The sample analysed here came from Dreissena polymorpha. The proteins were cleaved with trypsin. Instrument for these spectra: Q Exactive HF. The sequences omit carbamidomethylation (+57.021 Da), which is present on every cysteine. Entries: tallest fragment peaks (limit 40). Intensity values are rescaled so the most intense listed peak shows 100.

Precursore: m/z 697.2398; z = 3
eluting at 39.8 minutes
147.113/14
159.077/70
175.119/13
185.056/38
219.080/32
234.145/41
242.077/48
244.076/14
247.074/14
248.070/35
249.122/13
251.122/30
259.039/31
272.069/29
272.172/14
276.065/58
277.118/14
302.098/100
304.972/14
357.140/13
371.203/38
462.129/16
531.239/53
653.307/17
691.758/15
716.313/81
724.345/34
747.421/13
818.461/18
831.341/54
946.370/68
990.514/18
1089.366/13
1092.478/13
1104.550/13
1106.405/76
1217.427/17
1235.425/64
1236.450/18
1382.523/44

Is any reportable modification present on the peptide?
Negative.

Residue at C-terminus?
The residue is lysine (K).

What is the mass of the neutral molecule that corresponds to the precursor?
Result 2088.698 Da; calc: (m/z − 1.00728) × 3.

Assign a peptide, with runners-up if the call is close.
DCGEDMFECDDGQCHSK
Confidence in the match: almost certain

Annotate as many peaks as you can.
* 147.11 = y1
* 219.08 = int DM-CO
* 234.15 = y2
* 247.07 = int DM
* 248.07 = a2
* 249.12 = int FE-CO
* 276.07 = b2
* 277.12 = int FE
* 302.10 = int GED
* 371.20 = y3
* 462.13 = b4
* 531.24 = y4
* 691.76 = y11 2+
* 716.31 = y6
* 831.34 = y7
* 946.37 = y8
* 1089.37 = y9-NH3
* 1106.41 = y9
* 1217.43 = y10-H2O
* 1235.43 = y10
* 1382.52 = y11

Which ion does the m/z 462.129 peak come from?
The signal at m/z 462.129 is annotated b4: the first 4 residues (DCGE), charge 1+.

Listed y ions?
y1, y2, y3, y4, y6, y7, y8, y9, y10 and y11.

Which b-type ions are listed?
b2 and b4.

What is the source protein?
C3/C5 convertase (DPMN_146188, A0A9D4F7F5), residues 187 to 203.